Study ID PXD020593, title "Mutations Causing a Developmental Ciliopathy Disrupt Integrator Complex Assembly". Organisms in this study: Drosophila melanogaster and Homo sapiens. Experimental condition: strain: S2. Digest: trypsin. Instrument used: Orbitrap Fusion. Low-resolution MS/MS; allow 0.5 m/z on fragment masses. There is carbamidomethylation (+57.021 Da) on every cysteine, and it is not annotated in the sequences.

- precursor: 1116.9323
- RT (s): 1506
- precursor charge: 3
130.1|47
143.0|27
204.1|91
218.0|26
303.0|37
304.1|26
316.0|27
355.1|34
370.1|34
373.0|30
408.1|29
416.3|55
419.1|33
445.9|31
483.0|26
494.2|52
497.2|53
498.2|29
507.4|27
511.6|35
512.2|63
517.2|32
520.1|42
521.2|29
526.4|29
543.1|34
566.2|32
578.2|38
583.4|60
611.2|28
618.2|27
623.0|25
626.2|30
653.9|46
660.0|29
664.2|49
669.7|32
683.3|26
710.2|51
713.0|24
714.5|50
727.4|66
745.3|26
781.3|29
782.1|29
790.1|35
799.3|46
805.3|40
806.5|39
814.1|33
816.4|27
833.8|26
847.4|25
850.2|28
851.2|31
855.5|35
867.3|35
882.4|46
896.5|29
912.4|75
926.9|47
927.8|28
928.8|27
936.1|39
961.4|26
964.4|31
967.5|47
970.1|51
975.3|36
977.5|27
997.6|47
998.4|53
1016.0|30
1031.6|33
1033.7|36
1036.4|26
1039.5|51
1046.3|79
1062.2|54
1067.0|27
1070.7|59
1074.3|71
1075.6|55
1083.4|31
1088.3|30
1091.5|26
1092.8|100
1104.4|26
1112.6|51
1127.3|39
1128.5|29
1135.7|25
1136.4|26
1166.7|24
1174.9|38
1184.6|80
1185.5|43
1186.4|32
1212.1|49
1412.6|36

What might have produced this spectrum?
1) NSLTVETSNKPIQPGGSAAAAAVGGGTGGAPLTLVGK | 0.99

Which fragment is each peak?
mz,ion
204.1,y(2)
303.0,y(3)
416.3,y(4) or b(4)
507.4,y(11)^2+
517.2,y(5)
626.2,b(6)-H2O
727.4,y(7)
745.3,b(7)
855.5,y(9)
912.4,y(10)
926.9,b(19)^2+
998.4,b(21)^2+
1070.7,y(12)
1083.4,b(23)^2+
1166.7,y(14)-H2O
1184.6,y(14)
1185.5,y(14) isotope
1412.6,b(13)

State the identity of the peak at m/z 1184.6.
Peak at m/z 1184.6, assigned y(14): the last 14 residues (GGGTGGAPLTLVGK), charge 1+.